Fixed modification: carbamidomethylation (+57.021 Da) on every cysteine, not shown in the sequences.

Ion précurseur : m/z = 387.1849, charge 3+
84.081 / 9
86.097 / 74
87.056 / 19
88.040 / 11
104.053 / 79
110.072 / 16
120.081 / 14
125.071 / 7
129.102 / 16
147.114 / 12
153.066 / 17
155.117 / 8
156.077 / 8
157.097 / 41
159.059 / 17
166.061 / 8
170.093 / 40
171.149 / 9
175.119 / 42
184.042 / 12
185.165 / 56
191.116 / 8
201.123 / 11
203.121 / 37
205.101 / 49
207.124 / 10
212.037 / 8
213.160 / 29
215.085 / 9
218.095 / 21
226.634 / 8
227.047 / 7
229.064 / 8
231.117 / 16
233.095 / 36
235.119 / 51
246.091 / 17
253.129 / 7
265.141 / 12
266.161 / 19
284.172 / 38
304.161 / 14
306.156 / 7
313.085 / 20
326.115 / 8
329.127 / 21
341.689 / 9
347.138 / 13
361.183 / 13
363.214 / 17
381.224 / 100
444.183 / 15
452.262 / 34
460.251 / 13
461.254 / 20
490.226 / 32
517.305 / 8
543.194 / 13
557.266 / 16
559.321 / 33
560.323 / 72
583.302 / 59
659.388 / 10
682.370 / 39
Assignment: NMTMVMAPHK (prob. 99%)
Elemental formula: C48H82N14O13S3
Calculated monoisotopic mass: 1158.5348 Da
Error: -1.7 ppm
Share of listed intensity explained: 38%
Bonds covered: 8 of 9
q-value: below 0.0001
Taxon: Frankia alni
Precursor neutral mass: 1158.533 Da
Order not fixed by the main ion series: N1-M2
Fragment ions: imm. K-17 at 84.081 | a1 at 87.056 | imm. M at 104.053 | imm. H at 110.072 | y1-18 at 129.102 | y1 at 147.114 | y3^2+ at 191.116 | a2 at 218.095 | y4^2+ at 226.634 | b2-17 at 229.064 | b2 at 246.091 | y2-18 at 266.161 | y2 at 284.172 | int APH at 306.156 | b3-18 at 329.127 | y6^2+ at 341.689 | b3 at 347.138 | y3-18 at 363.214 | y3 at 381.224 | y4 at 452.262 | y5 at 583.302 | y6 at 682.370

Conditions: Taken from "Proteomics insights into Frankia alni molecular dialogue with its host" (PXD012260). The sample under study is from Frankia alni ACN14a. Proteins briefly run into SDS-PAGE, excised as a single band, trypsin-digested; peptides analysed by nanoLC-MS/MS on a Q Exactive HF. Sample conditions: strain: ACN14a. The proteins had been digested by trypsin.